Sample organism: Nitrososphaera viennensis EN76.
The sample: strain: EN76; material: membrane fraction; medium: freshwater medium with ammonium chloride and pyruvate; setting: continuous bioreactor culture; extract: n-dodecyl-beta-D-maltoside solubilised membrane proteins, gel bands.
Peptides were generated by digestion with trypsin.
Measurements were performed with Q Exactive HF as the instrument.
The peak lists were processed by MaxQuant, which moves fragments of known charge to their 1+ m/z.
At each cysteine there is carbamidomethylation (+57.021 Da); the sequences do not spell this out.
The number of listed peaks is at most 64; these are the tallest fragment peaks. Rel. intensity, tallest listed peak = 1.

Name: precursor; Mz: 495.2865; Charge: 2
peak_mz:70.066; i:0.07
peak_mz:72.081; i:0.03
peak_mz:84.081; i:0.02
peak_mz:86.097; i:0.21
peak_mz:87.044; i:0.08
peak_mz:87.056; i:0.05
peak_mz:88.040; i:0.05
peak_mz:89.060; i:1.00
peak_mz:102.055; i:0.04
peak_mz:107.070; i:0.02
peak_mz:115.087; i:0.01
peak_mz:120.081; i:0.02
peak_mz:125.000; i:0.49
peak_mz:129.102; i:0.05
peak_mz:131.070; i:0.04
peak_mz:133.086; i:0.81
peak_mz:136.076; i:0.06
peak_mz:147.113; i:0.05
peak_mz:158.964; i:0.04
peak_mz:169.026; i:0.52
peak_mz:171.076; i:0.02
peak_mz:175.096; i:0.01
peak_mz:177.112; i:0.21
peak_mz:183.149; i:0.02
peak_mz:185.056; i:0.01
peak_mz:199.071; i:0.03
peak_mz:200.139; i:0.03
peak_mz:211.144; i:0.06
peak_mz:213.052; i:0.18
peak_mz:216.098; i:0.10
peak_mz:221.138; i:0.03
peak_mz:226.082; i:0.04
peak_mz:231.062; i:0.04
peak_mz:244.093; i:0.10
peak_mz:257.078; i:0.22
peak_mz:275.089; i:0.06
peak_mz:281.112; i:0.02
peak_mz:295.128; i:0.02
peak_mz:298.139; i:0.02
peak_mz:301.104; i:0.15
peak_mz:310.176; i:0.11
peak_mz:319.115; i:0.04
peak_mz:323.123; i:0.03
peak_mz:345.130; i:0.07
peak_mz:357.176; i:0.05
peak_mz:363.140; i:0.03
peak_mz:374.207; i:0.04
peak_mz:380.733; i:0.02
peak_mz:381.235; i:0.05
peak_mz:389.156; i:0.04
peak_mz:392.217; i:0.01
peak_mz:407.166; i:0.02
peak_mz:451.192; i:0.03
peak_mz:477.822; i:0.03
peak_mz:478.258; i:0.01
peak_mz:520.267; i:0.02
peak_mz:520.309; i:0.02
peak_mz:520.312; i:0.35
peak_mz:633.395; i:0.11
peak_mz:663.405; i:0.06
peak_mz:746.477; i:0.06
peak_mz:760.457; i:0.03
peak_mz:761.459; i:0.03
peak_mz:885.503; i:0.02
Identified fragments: y1 +K = 147.113; y2 +Y = 310.176; y4 +PL = 520.312; y5 +I = 633.395; y6 +L = 746.477; b2 +NE = 244.093; b3 +L = 357.176; y1-H2O = 129.102; b2-H2O = 226.082; a1 = 87.056; a2 = 216.098; int PLY = 374.207; Imm-P = 70.066; Imm-K-NH3 = 84.081; Imm-L/I = 86.097; Imm-E = 102.055; Imm-Y = 136.076
Hits:
* NELIPLYK - 98%
Chemical formula: C47H76N10O13 | Theoretical neutral mass: 988.5593 Da | Mass error: -0.9 ppm | Explained intensity: 24% | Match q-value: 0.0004 | Organism: Nitrososphaera viennensis | Neutral mass: 988.558 Da | Residues whose order the peaks leave open: N1-E2, P5-L6